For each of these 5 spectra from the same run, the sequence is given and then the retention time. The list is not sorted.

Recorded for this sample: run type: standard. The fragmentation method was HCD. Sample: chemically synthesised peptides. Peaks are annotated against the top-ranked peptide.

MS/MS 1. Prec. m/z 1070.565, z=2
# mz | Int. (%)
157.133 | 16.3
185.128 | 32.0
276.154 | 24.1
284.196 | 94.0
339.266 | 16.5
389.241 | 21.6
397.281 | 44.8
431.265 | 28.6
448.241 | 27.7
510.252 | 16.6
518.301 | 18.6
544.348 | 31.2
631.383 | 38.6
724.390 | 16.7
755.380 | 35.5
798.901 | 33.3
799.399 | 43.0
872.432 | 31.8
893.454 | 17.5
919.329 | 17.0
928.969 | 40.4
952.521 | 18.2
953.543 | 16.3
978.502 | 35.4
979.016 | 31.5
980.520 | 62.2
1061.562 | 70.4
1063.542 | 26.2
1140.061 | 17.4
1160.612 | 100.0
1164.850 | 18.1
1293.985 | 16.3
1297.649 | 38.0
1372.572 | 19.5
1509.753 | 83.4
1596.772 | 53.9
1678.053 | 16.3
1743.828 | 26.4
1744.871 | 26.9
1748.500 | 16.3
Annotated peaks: 276.154 y2 +EK; 389.241 y3 +I; 893.454 y8; 1160.612 y11 +PGL; 1509.753 y14 +PDH; 755.380 y14^2; 1596.772 y15 +S; 798.901 y15^2; 1743.828 y16 +F; 872.432 y16^2; 928.969 y17^2 +L; 978.502 y18^2 +V; 185.128 b2 +AI; 284.196 b3 +V; 397.281 b4 +L; 544.348 b5 +F; 631.383 b6 +S; 980.520 b9 +PDH; 157.133 a2; 952.521 a9; 1061.562 parent-H2O^2; 799.399 y15^2 isotope
Match: AIVLFSPDHPGLTSTSQIEK
How sure: 99%
Recorded at 45.8 min

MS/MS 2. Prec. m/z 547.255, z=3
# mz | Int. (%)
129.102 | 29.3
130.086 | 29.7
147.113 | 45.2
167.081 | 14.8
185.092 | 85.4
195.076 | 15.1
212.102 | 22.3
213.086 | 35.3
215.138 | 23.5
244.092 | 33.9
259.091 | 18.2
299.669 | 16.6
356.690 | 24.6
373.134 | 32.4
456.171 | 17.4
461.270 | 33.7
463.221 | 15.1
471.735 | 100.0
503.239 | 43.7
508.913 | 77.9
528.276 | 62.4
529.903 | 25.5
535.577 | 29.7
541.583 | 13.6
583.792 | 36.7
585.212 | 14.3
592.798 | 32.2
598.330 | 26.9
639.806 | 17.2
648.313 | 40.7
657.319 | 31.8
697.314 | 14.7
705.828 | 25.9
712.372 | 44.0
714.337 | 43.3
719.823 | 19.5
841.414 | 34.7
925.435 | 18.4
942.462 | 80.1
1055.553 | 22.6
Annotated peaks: 147.113 y1 +K; 461.270 y4 +NSL; 598.330 y5 +H; 299.669 y5^2; 712.372 y6 +N; 356.690 y6^2; 841.414 y7 +E; 942.462 y8 +T; 471.735 y8^2; 1055.553 y9 +I; 528.276 y9^2; 592.798 y10^2 +E; 657.319 y11^2 +E; 714.337 y12^2 +N; 508.913 y13^3 +P; 213.086 b2 +DP; 456.171 b4 +NE; 585.212 b5 +E; 129.102 y1-H2O; 130.086 y1-NH3; 925.435 y8-NH3; 463.221 y8-NH3^2; 583.792 y10-H2O^2; 648.313 y11-H2O^2; 705.828 y12-NH3^2; 195.076 b2-H2O; 185.092 a2; 541.583 parent-NH3^3; 212.102 internal PN; 215.138 internal IT; 244.092 internal NE; 259.091 internal EE; 373.134 internal NEE
Match: DPNEEITENHNSLK
How sure: 99%
Recorded at 22.7 min

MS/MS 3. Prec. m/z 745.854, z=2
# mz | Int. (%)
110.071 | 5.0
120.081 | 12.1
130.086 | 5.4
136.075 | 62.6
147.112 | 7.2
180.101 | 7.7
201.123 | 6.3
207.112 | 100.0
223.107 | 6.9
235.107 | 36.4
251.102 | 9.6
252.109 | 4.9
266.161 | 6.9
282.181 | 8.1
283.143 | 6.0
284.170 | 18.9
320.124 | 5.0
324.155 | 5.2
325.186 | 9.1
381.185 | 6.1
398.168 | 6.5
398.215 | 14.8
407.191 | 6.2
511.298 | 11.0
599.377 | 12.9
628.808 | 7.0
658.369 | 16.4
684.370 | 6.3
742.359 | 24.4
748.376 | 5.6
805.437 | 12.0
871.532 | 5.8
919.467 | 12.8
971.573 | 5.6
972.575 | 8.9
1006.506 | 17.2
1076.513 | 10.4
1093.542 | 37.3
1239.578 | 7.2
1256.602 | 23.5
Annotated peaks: 147.112 y1 +K; 284.170 y2 +H; 398.215 y3 +N; 511.298 y4 +L; 658.369 y5 +F; 805.437 y6 +F; 919.467 y7 +N; 1006.506 y8 +S; 1093.542 y9 +S; 1256.602 y10 +Y; 628.808 y10^2; 235.107 b2 +SF; 398.168 b3 +Y; 130.086 y1-NH3; 266.161 y2-H2O; 381.185 y3-NH3; 1076.513 y9-NH3; 1239.578 y10-NH3; 207.112 a2; 223.107 internal YS-CO; 251.102 internal YS; 252.109 internal NH; 110.071 imm(H); 120.081 imm(F); 136.075 imm(Y)
Match: SFYSSNFFLNHK
How sure: 99%
Recorded at 44.0 min

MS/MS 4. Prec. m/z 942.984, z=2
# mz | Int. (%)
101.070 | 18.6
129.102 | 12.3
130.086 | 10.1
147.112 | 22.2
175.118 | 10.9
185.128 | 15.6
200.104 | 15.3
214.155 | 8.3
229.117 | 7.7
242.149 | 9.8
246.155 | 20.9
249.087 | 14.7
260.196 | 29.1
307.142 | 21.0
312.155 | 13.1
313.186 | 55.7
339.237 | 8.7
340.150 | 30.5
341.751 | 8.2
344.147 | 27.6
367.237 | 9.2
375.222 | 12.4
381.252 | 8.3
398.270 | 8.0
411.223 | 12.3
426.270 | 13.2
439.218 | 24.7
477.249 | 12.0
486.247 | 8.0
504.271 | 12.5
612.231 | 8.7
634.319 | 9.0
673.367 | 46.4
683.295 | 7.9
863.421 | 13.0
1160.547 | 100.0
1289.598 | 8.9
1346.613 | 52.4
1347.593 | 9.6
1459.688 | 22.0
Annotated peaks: 175.118 y1 +R; 246.155 y2 +A; 634.319 y6; 863.421 y8 +TQ; 1160.547 y11 +PAE; 1289.598 y12 +E; 1346.613 y13 +G; 1459.688 y14 +L; 185.128 b2 +LA; 313.186 b3 +Q; 426.270 b4 +L; 200.104 internal AQ; 214.155 internal QL-CO; 242.149 internal QL; 101.070 imm(Q)
Match: LAQLLGEPAETQGTTEAR
How sure: 99%
Recorded at 35.8 min

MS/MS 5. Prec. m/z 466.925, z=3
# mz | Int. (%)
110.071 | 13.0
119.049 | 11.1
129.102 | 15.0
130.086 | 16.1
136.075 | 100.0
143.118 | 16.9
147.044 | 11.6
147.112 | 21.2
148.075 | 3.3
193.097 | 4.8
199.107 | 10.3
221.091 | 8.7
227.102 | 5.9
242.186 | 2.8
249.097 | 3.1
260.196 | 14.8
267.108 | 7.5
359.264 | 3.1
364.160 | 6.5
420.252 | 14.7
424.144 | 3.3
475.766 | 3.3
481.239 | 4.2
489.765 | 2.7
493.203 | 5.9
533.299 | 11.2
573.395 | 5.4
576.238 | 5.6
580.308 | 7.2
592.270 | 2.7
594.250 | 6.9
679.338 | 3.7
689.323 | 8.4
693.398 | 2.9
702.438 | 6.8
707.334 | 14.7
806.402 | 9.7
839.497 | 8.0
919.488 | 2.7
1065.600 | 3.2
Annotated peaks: 147.112 y1 +K; 260.196 y2 +L; 359.264 y3 +V; 573.395 y5 +TL; 702.438 y6 +E; 839.497 y7 +H; 420.252 y7^2; 1065.600 y9 +PE; 533.299 y9^2; 221.091 b2 +YG; 129.102 y1-H2O; 130.086 y1-NH3; 242.186 y2-H2O; 475.766 y8-H2O^2; 193.097 a2; 199.107 internal PE-CO; 227.102 internal PE; 249.097 internal EH-H2O; 267.108 internal EH; 364.160 internal PEH; 481.239 internal HETL; 493.203 internal PEHE; 594.250 internal PEHET; 707.334 internal PEHETL; 110.071 imm(H); 136.075 imm(Y)
Match: YGIPEHETLVLK
How sure: 99%
Recorded at 37.7 min